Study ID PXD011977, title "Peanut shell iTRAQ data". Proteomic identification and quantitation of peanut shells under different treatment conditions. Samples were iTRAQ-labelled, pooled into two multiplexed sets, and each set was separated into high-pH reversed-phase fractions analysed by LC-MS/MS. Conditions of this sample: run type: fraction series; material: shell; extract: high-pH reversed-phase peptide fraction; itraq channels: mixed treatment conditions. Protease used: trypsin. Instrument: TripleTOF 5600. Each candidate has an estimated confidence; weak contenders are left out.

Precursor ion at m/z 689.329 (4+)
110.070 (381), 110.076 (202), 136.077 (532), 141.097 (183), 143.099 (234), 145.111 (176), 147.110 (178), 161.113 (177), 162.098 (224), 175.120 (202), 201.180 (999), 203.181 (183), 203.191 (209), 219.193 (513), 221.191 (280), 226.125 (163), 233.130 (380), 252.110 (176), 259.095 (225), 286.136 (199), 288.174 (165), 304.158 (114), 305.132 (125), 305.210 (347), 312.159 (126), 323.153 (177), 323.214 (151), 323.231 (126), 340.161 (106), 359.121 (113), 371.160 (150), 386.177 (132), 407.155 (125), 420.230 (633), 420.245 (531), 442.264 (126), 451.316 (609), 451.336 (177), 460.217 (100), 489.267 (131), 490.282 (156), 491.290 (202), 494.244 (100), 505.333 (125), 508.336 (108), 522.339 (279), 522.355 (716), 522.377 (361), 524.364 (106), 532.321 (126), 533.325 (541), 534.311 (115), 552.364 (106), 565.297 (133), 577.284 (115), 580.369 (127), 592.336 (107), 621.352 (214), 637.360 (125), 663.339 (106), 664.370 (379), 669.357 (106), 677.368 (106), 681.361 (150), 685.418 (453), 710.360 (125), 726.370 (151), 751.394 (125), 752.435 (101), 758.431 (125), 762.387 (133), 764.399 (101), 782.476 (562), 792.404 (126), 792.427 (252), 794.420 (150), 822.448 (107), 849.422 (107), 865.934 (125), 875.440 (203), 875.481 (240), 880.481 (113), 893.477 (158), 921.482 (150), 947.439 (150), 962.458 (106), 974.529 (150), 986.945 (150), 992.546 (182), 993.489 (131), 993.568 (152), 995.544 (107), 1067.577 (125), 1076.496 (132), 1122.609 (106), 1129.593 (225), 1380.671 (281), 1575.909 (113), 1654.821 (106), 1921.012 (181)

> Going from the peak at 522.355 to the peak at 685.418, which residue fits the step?
For a gap of 163.063, the match is tyrosine (Y), with residue mass 163.063.

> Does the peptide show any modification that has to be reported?
Yes, the peptide is modified: an iTRAQ 8-plex tag on the N-terminus and an iTRAQ 8-plex tag on K18.

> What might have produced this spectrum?
[iTRAQ8plex]-DIMQTVHHNAYDQDPYAK[iTRAQ8plex]
Match probability: 0.99
Other candidates: -

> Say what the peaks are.
522.355 = y2; 451.316 = y1; 782.476 = y4; 533.325 = b2; 136.077 = imm(Y); 420.245 = b1; 685.418 = y3; 110.070 = imm(H); 664.370 = b3; 305.210 = intact tag; 1380.671 = b9; 792.427 = b4; 1129.593 = b7; 875.440 = b5-H2O; 992.546 = b6; 893.477 = b5; 726.370 = b10++; 974.529 = b6-H2O; 986.945 = b14++; 565.297 = b7++; 505.333 = a2; 407.155 = internal YDQ; 577.284 = b12+++; 359.121 = internal DQD; 880.481 = y5-NH3; 1122.609 = y7-H2O; 460.217 = internal MQTV

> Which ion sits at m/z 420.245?
At m/z 420.245: b1, corresponding to the first residue (D), charge 1+.

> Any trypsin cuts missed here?
None were missed.

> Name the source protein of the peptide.
Protein argonaute (Ahy_A05g022602, A0A445D151), residues 541 to 558 (not unique: other genes encoding it, 1).